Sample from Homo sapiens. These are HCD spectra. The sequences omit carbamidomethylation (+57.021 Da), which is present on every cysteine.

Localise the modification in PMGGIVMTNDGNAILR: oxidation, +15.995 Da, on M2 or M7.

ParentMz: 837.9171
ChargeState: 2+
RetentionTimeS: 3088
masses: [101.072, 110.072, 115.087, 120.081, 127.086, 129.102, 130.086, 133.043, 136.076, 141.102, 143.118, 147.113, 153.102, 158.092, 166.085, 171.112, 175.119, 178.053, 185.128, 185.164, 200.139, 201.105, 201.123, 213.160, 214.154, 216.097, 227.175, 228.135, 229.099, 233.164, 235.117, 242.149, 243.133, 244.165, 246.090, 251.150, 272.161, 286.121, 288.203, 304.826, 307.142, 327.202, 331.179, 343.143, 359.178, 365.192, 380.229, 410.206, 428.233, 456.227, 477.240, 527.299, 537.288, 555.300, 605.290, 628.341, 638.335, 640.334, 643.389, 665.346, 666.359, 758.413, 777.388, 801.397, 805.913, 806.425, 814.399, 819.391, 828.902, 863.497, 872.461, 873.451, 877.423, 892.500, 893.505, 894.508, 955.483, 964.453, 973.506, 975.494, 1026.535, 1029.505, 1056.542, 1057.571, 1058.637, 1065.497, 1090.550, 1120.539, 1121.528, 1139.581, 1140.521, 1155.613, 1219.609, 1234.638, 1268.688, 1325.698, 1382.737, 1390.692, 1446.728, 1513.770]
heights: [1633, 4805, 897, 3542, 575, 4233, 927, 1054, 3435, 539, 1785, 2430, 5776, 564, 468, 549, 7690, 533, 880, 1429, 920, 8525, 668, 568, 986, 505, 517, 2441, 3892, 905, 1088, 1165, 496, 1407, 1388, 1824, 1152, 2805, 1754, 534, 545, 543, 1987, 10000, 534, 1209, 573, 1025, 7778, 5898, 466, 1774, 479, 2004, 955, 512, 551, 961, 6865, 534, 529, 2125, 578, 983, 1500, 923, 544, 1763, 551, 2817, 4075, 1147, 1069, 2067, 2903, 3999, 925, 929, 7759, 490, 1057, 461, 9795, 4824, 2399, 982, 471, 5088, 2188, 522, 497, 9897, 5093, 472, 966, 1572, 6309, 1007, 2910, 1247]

ion(s): b4 at 343.143, b5 at 456.227 and y11 at 1219.609 | fits: M7 | does not fit: M2. Assigned site M7: PMGGIVM[Oxidation]TNDGNAILR.

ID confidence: 0.99
Assignments: [(158.092, "y1-NH3"), (175.119, "y1"), (201.105, "a2"), (228.135, "internal GGI"), (229.099, "b2"), (246.090, "internal MGG"), (286.121, "b3"), (288.203, "y2"), (327.202, "internal GGIV"), (343.143, "b4"), (428.233, "a5"), (456.227, "b5"), (527.299, "a6"), (537.288, "b6-H2O"), (555.300, "b6"), (638.335, "b7-CH4SO"), (643.389, "y6"), (758.413, "y7"), (805.913, "precursor-CH4SO++"), (828.902, "precursor-H2O++"), (872.461, "y8"), (955.483, "y9-H2O"), (973.506, "y9"), (1056.542, "y10-CH4SO"), (1120.539, "y10"), (1155.613, "y11-CH4SO"), (1219.609, "y11"), (1268.688, "y12-CH4SO"), (1382.737, "y14-CH4SO"), (1446.728, "y14"), (1513.770, "y15-CH4SO")]